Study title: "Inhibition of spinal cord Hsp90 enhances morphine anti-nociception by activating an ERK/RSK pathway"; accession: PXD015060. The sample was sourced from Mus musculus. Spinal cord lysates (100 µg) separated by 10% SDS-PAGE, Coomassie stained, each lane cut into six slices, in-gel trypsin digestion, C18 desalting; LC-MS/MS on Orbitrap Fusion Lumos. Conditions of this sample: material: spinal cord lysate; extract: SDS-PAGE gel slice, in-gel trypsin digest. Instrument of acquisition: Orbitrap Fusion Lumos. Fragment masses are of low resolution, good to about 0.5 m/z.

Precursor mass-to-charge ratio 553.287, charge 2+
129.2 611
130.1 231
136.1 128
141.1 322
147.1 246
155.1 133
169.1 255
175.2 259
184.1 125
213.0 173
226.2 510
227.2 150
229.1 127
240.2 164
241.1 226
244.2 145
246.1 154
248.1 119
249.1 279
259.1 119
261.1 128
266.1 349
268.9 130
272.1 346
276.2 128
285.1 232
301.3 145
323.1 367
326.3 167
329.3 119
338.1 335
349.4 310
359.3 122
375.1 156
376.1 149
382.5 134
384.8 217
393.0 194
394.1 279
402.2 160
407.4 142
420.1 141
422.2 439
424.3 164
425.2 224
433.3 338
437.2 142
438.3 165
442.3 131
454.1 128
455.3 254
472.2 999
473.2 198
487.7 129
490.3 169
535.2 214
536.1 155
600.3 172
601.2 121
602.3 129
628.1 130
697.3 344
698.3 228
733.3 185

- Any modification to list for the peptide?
  Yes. Modification(s): ammonia loss on the N-terminus.

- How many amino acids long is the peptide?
  Its length is 10 residues.

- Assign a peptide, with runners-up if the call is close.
  1. [Ammonia-loss]-QEPAPKPNNK | 99%

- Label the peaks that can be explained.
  [(147.1, "y1"), (213.0, "a2"), (241.1, "b2"), (261.1, "y2"), (338.1, "b3"), (349.4, "y6^2"), (375.1, "y3"), (384.8, "y7^2"), (433.3, "y8^2"), (472.2, "y4"), (473.2, "y4 M+1"), (600.3, "y5"), (697.3, "y6")]

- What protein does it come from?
  Cleavage and polyadenylation specificity factor subunit 7 (Cpsf7, Q8BTV2), residues 57 to 66.

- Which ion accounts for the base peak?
  The signal at m/z 472.2 is annotated y4: the last 4 residues (PNNK), charge 1+.

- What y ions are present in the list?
  y1, y2, y3, y4, y5, y6, y7 and y8.

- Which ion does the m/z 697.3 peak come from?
  m/z 697.3 is identified as y6, representing the last 6 residues (PKPNNK), charge 1+.